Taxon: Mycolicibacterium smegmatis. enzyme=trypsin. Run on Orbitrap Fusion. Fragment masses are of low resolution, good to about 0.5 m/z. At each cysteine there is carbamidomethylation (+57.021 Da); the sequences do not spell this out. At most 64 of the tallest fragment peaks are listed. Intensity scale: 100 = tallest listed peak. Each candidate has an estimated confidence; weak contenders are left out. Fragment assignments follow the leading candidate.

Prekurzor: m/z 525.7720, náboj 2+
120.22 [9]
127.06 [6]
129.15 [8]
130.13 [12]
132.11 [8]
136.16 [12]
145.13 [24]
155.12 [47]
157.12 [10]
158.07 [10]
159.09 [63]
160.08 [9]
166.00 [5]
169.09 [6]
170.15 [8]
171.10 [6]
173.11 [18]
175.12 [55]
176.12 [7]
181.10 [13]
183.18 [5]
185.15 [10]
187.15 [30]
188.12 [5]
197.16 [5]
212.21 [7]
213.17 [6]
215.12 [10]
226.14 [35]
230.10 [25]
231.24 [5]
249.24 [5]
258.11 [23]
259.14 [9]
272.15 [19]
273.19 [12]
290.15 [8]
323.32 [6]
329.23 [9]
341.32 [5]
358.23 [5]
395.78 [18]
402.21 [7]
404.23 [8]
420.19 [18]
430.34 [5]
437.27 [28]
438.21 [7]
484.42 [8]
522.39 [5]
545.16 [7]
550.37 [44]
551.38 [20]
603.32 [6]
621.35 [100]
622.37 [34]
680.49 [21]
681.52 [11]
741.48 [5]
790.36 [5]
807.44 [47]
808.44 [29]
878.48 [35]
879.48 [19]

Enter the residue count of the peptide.
9 amino acid residues.

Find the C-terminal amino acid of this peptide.
R, that is, arginine.

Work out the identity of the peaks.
{"immonium F": 120.22, "a2": 145.13, "b2-H2O": 155.12, "y1-H2O": 157.12, "y1-NH3": 158.07, "immonium W": 159.09, "b2": 173.11, "y1": 175.12, "b3-H2O": 226.14, "y2-H2O": 272.15, "y2": 290.15, "a4": 402.21, "y6++": 404.23, "y3-NH3": 420.19, "b4": 430.34, "y3": 437.27, "y3 13C": 438.21, "y4": 550.37, "y4 13C": 551.38, "y5-H2O": 603.32, "y5": 621.35, "y5 13C": 622.37, "y6-NH3": 790.36, "y6": 807.44, "y6 13C": 808.44, "y7": 878.48, "y7 13C": 879.48}

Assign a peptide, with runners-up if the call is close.
ATAWAIFDR, very high

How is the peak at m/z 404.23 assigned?
m/z 404.23 is assigned as y6++, that is, the last 6 residues (WAIFDR), charge 2+.